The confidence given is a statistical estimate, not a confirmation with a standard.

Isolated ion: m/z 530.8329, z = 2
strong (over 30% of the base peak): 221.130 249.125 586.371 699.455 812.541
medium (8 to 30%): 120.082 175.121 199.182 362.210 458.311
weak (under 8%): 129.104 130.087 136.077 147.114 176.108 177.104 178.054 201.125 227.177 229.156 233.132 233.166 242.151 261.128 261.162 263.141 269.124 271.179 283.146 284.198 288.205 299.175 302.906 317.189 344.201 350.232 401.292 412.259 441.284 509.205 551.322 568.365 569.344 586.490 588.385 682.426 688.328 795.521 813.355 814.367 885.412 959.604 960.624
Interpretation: TFLLQGLLR - almost certain
Modified residues: none | Chemical formula: C50H85N13O12 | Theoretical neutral mass: 1059.6441 Da | Matched intensity: 91% | Protein match: Elongation factor Tu, mitochondrial (TUFM, P49411) | Protein positions: 24-32 | Species: Homo sapiens | Precursor neutral mass: 1059.651 Da
Peak identities: 175.12 = y1; 288.21 = y2; 401.29 = y3; 458.31 = y4; 586.37 = y5; 699.46 = y6; 350.23 = y6++; 812.54 = y7; 959.60 = y8; 249.13 = b2; 362.21 = b3; 271.18 = y2-NH3; 441.28 = y4-NH3; 569.34 = y5-NH3; 682.43 = y6-NH3; 795.52 = y7-NH3; 344.20 = b3-H2O; 221.13 = a2; 199.18 = int. LL-CO; 227.18 = int. LL; 233.17 = int. FL-CO; 242.15 = int. LQ; 261.16 = int. FL; 284.20 = int. GLL; 299.18 = int. LQG; 412.26 = int. LLQG; 120.08 = imm(F)

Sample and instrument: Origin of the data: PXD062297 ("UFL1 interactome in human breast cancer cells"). Species sampled: Homo sapiens. Anti-Flag magnetic bead immunoprecipitation from NETN lysates, SDS-PAGE, Coomassie-stained lanes excised, in-gel trypsin digestion, peptides in 0.5% formic acid; nanoLC (EASY-nLC 1000) on Q Exactive Plus. Conditions of this sample: strain: MDA-MB-231; material: cells; genotype: stable expression of Flag-UFL1; treatment: MG132; anti-Flag pull-down of Flag-UFL1; time: 6 h MG132; extract: anti-Flag immunoprecipitate, in-gel tryptic digest. The protease used was trypsin. The spectra were recorded with HCD fragmentation.